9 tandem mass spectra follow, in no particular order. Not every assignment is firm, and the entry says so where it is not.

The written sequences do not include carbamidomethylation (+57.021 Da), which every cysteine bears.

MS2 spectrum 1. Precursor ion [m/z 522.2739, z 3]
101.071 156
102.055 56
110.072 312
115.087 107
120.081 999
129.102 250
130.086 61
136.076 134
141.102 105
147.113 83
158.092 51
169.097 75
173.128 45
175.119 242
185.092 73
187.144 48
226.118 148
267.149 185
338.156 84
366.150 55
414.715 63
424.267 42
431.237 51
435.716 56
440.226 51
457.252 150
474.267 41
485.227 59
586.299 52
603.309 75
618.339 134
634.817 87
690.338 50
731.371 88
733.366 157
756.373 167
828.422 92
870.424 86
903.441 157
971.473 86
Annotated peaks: {"101.071": "Imm-Q", "110.072": "Imm-H", "141.102": "a2", "158.092": "y1-NH3", "169.097": "b2", "175.119": "y1", "435.716": "y7²⁺", "586.299": "y10²⁺", "618.339": "y5", "690.338": "y12-NH3²⁺", "733.366": "y6", "870.424": "y7", "971.473": "y8"}
Proposed sequence: APQPSITHDMVVNR (prob. 90%)
Monoisotopic mass: 1563.7828 Da

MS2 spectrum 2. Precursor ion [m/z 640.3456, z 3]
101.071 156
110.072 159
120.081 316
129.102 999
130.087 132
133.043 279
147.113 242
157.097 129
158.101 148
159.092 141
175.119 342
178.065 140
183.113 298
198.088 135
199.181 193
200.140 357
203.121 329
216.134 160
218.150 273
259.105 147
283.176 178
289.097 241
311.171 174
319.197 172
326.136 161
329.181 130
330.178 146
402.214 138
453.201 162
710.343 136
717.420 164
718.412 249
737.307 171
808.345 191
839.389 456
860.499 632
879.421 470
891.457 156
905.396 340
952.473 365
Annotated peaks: {"101.071": "Imm-Q", "120.081": "Imm-F", "133.043": "Imm-C(cam)", "175.119": "y1", "203.121": "a2", "860.499": "y7"}
Proposed sequence: MVCQVGGQAKPQVFLTR (prob. 60%); or KSGGGVQFSRDPLNLTNK picked at isotope +1 (prob. 10%)

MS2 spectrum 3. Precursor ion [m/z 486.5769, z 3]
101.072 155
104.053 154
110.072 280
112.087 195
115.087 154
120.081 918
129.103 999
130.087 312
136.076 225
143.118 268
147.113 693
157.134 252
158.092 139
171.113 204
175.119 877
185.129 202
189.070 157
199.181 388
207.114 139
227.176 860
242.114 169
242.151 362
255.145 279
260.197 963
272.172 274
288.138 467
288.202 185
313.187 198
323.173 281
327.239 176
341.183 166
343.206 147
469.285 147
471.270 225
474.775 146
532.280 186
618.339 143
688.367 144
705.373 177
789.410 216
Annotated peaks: {"101.072": "Imm-Q", "112.087": "Imm-R-NH3", "120.081": "Imm-F", "158.092": "y1-NH3", "175.119": "y1", "255.145": "y2-NH3", "272.172": "y2", "343.206": "y3", "471.270": "y4", "618.339": "y5", "705.373": "y6"}
Proposed sequence: KSSAVS[+79.9663]ISFQAPR (prob. 75%); or KSS[+79.9663]AVSISFQAPR (prob. 10%); or KS[+79.9663]SAVSISFQAPR (prob. 10%)

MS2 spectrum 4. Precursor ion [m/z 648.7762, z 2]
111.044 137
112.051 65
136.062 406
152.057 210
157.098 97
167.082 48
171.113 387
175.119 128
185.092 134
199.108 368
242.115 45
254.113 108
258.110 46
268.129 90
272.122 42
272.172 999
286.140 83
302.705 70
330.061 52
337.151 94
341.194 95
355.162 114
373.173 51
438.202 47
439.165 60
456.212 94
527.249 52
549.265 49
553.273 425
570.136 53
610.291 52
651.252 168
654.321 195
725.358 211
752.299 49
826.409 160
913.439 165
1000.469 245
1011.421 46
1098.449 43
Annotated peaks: {"157.098": "int. PS-CO", "167.082": "int. PS-H2O", "171.113": "a2", "175.119": "y1", "185.092": "int. PS", "199.108": "b2", "254.113": "int. PSS-H2O", "268.129": "b3-H2O", "272.122": "int. PSS", "272.172": "y2", "286.140": "b3", "341.194": "y3-H3PO4", "355.162": "b4-H2O", "373.173": "b4", "456.212": "b5-H2O", "527.249": "b6-H2O", "549.265": "y11-H3PO4²⁺", "553.273": "y5-H3PO4", "651.252": "y5", "654.321": "y6-H3PO4", "752.299": "y6", "826.409": "y8-H3PO4", "913.439": "y9-H3PO4", "1000.469": "y10-H3PO4", "1011.421": "y9", "1098.449": "y10"}
Proposed sequence: TPSSTATPDS[+79.9663]PR (prob. 99%)
Monoisotopic mass: 1295.5395 Da

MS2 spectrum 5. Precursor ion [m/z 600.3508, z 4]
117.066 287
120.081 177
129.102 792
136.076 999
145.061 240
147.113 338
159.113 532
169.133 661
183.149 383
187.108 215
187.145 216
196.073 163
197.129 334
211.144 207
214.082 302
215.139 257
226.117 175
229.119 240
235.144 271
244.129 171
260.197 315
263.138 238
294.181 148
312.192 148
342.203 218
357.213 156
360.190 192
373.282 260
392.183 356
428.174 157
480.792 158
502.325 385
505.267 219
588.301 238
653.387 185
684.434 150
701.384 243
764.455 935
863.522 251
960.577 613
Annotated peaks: {"117.066": "a2", "129.102": "y1-H2O", "136.076": "Imm-Y", "145.061": "b2", "147.113": "y1", "159.113": "int. SV-CO", "169.133": "int. VP-CO", "183.149": "int. PI-CO", "187.108": "int. SV", "187.145": "y3²⁺", "197.129": "int. VP", "211.144": "int. PI", "214.082": "b3-H2O", "215.139": "int. IT", "229.119": "int. LD", "235.144": "int. VY-CO", "244.129": "int. DK", "260.197": "y2", "263.138": "int. VY", "294.181": "int. PIT-H2O", "312.192": "int. PIT", "342.203": "int. LLD", "357.213": "int. LDK", "360.190": "int. PVY", "373.282": "y3", "392.183": "int. YVE", "428.174": "b5-H2O", "480.792": "y8²⁺", "502.325": "y4", "505.267": "int. YVEL", "588.301": "int. PVYVE", "653.387": "int. PITLLD", "701.384": "int. PVYVEL", "764.455": "y6", "863.522": "y7", "960.577": "y8"}
Proposed sequence: GSSVDPITLLDKLVPVYVELLK (prob. 90%)
Monoisotopic mass: 2397.3771 Da

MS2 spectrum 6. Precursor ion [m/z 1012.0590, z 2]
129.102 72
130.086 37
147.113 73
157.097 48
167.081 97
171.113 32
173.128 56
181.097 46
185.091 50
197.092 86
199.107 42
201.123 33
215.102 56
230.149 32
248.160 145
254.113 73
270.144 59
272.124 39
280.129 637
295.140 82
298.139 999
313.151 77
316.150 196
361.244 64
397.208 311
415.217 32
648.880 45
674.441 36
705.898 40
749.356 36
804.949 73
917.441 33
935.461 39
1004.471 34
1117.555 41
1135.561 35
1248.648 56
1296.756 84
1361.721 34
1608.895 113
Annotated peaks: {"129.102": "y1-H2O", "130.086": "y1-NH3", "147.113": "y1", "171.113": "int. PT-CO", "173.128": "int. TV-CO", "181.097": "int. PT-H2O", "197.092": "b2-H2O", "199.107": "int. PT", "201.123": "int. TV", "215.102": "b2", "230.149": "y2-H2O", "248.160": "y2", "295.140": "int. PTN-H2O", "298.139": "b3-H2O", "313.151": "int. PTN", "316.150": "b3", "361.244": "y3", "397.208": "b4-H2O", "415.217": "b4", "648.880": "y12²⁺", "674.441": "y6", "705.898": "y13²⁺", "804.949": "y15²⁺", "1296.756": "y12", "1608.895": "y15"}
Proposed sequence: [+42.0106]-ATTVPTNPTSHTVSLLLTK (prob. 99%)
Monoisotopic mass: 2022.0997 Da

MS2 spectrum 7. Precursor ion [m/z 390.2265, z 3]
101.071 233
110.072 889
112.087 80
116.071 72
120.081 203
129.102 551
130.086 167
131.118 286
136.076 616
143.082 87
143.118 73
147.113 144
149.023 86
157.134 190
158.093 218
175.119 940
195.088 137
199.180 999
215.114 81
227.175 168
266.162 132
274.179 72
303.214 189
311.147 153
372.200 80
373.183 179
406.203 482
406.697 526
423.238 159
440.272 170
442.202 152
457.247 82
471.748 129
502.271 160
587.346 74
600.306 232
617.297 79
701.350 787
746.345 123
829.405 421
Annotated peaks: {"101.071": "Imm-Q", "110.072": "Imm-H", "112.087": "Imm-R-NH3", "158.093": "y1-NH3", "175.119": "y1", "199.180": "a2", "227.175": "b2", "266.162": "int. HK", "303.214": "y2", "406.203": "y6-H2O²⁺", "406.697": "y6-NH3²⁺", "440.272": "y3", "471.748": "y7²⁺", "600.306": "y4", "701.350": "y5", "829.405": "y6"}
Proposed sequence: LLIQTCHKR (prob. 99%)
Monoisotopic mass: 1167.6546 Da

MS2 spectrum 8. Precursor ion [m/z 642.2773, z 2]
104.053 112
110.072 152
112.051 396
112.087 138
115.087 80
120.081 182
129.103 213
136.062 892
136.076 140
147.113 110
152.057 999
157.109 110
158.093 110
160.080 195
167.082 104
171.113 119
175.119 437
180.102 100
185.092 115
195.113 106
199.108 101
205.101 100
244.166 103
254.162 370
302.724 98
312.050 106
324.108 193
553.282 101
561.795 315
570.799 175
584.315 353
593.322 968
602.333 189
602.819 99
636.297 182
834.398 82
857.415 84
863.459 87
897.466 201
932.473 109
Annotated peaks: {"110.072": "Imm-H", "112.087": "Imm-R-NH3", "120.081": "Imm-F", "157.109": "y1-H2O", "158.093": "y1-NH3", "171.113": "a2", "175.119": "y1", "199.108": "b2"}
Proposed sequence: TPTT[+79.9663]DTFHQR (prob. 20%); or T[+79.9663]PTTDTFHQR (prob. 15%); or TPT[+79.9663]TDTFHQR (prob. 15%); or TPTTDT[+79.9663]FHQR (prob. 10%)

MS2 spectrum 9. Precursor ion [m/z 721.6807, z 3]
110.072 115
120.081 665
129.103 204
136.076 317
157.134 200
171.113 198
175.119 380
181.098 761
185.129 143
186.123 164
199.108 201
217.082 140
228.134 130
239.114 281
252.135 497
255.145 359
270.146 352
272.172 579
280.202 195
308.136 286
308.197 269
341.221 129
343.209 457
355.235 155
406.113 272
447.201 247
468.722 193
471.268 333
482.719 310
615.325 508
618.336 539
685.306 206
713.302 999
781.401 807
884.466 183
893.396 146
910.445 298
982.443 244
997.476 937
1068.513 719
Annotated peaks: {"110.072": "Imm-H", "120.081": "Imm-F", "136.076": "Imm-Y", "157.134": "int. AI-CO", "171.113": "int. PT-CO", "175.119": "y1", "181.098": "int. PT-H2O", "185.129": "int. AI", "199.108": "int. PT", "217.082": "int. SE", "239.114": "b2", "252.135": "int. PTA-H2O", "255.145": "y2-NH3", "270.146": "int. PTA", "272.172": "y2", "308.136": "b3-H3PO4", "308.197": "int. PPI", "343.209": "y3", "406.113": "b3", "447.201": "b8-H2O²⁺", "471.268": "y4", "482.719": "b9-H2O²⁺", "615.325": "b6-H3PO4", "618.336": "y5", "685.306": "a6", "713.302": "b6", "781.401": "y6", "884.466": "b9-H3PO4", "893.396": "b8-H2O", "910.445": "y7", "982.443": "b9", "997.476": "y8", "1068.513": "y9"}
Proposed sequence: THS[+79.9663]PPIPTAIASEYFQAPR (prob. 98%)
Monoisotopic mass: 2162.0198 Da

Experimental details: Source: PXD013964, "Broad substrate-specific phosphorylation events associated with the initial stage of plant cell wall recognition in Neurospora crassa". Species sampled: Neurospora crassa. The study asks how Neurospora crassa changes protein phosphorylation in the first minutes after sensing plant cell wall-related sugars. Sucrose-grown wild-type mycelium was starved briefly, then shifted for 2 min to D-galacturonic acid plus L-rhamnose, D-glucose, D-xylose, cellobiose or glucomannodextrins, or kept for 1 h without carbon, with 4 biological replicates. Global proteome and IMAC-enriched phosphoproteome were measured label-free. Mycelia lysed, reduced, alkylated, trypsin digested, C18 desalted; 200 µg peptides enriched for phosphopeptides by Fe3+-NTA IMAC; label-free LC-MS/MS on Q Exactive (HF) for global and phospho-proteome. The protease here was trypsin.